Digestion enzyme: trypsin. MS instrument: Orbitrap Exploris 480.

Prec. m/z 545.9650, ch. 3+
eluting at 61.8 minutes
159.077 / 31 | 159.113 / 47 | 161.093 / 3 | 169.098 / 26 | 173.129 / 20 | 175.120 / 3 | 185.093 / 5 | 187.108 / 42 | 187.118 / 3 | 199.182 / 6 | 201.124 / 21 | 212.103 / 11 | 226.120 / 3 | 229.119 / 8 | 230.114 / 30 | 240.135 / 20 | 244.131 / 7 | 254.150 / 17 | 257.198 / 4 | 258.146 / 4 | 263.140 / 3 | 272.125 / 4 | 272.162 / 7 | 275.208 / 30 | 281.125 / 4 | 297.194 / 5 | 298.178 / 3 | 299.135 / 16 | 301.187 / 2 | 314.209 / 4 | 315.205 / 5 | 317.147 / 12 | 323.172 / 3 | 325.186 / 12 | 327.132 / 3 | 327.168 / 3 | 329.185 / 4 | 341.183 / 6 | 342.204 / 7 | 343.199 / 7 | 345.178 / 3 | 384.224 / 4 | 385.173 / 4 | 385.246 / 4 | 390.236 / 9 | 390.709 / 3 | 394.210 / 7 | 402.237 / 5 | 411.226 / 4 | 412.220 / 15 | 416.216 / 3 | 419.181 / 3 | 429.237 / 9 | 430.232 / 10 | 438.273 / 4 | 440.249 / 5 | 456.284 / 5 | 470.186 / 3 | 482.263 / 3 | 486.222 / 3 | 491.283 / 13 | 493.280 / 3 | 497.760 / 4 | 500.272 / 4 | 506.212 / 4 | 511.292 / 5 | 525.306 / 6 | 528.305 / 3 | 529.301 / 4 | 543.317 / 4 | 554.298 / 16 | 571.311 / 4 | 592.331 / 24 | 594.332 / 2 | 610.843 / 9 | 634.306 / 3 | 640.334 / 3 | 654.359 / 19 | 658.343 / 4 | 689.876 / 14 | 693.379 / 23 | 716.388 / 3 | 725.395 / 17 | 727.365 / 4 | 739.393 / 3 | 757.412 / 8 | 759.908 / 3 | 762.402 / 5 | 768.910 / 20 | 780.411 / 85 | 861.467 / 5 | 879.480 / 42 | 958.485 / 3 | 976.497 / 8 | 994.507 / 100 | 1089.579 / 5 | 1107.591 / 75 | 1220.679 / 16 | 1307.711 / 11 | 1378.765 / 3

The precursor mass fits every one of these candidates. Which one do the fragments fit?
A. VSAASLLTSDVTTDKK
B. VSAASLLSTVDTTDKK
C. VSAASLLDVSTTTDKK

It's C: VSAASLLDVSTTTDKK. b and y ions matched: 21 for A, 21 for B and 26 for C.

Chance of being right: 0.99
What each peak is: {"159.08": "int SA", "159.11": "a2", "169.10": "b2-H2O", "173.13": "int SL-CO", "187.11": "b2", "201.12": "int SL", "212.10": "int SAA-H2O", "229.12": "int LD", "230.11": "int SAA", "240.14": "b3-H2O", "244.13": "int DK", "254.15": "int ASL-H2O", "257.20": "y2-H2O", "258.15": "b3", "272.16": "int ASL", "275.21": "y2", "301.19": "a4", "314.21": "int SLL", "317.15": "int SAAS", "327.17": "int TDK-H2O", "329.19": "b4", "342.20": "int LLD", "343.20": "int AASL", "345.18": "int TDK", "385.25": "int ASLL", "390.24": "y3", "390.71": "y7++", "416.22": "b5", "419.18": "int TTTD", "429.24": "int SLLD", "440.25": "y8++", "491.28": "y4", "497.76": "y9++", "511.29": "b6-H2O", "529.30": "b6", "554.30": "y10++", "592.33": "y5", "610.84": "y11++", "654.36": "y12++", "689.88": "y13++", "693.38": "y6", "716.39": "y14-H2O++", "725.40": "y14++", "739.39": "b8-H2O", "757.41": "b8", "759.91": "y15-H2O++", "762.40": "y7-H2O", "768.91": "y15++", "780.41": "y7", "861.47": "y8-H2O", "879.48": "y8", "976.50": "y9-H2O", "994.51": "y9", "1089.58": "y10-H2O", "1107.59": "y10", "1220.68": "y11", "1307.71": "y12"}